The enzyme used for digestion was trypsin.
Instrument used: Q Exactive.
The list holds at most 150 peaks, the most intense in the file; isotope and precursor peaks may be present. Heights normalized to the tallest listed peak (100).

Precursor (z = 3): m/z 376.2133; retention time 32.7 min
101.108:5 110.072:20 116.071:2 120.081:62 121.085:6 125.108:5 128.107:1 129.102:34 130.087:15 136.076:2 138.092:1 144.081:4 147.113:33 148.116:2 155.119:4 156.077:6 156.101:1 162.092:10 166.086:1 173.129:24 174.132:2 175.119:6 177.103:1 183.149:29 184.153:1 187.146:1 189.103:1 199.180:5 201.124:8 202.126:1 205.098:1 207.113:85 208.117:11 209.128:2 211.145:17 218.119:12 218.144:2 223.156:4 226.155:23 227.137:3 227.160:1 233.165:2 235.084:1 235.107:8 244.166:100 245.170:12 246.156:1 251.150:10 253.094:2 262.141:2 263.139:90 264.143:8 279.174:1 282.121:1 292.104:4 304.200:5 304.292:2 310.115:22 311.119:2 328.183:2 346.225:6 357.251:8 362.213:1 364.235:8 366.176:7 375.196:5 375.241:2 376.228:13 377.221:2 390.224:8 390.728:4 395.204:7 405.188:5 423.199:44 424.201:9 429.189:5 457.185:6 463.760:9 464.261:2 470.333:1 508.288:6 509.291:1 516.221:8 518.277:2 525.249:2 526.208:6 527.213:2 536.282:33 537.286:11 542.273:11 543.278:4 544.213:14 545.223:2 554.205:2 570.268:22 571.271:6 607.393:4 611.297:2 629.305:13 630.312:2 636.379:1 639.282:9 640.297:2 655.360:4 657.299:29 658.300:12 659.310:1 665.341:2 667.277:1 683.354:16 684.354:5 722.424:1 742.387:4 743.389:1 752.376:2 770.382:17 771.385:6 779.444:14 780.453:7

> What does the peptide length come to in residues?
The peptide is 10 residues long.

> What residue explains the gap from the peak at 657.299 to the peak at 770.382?
The two peaks differ by 113.083; this matches leucine or isoleucine (L/I), residue mass 113.084.

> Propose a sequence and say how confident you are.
{"LSFGDHLIPK": "almost certain"}

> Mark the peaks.
y1 at 147.113, y2 at 244.166, y3 at 357.251, y4 at 470.333, y5 at 607.393, y5++ at 304.200, y6 at 722.424, y7 at 779.444, y7++ at 390.224, y8++ at 463.760, b2 at 201.124, b6 at 657.299, b7 at 770.382, y1-H2O at 129.102, y1-NH3 at 130.087, y2-H2O at 226.155, y2-NH3 at 227.137, b7-H2O at 752.376, a2 at 173.129, a6 at 629.305, a7 at 742.387, int. GDH at 310.115, int. HLI at 364.235, int. DHL at 366.176, int. GDHL at 423.199, int. FGDH at 457.185, immonium K at 101.108, immonium H at 110.072, immonium F at 120.081, immonium F M+1 at 121.085, y1 M+1 at 148.116, a2 M+1 at 174.132, b2 M+1 at 202.126, y2-H2O M+1 at 227.160, y2 M+1 at 245.170, int. GDH M+1 at 311.119, y7++ M+1 at 390.728, int. GDHL M+1 at 424.201, y8++ M+1 at 464.261, a6 M+1 at 630.312, b6 M+1 at 658.300, a7 M+1 at 743.389, b7 M+1 at 771.385, y7 M+1 at 780.453

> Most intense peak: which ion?
That peak, m/z 244.166, is y2: the last 2 residues (PK), charge 1+.

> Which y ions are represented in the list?
y1, y2, y3, y4, y5, y6, y7 and y8.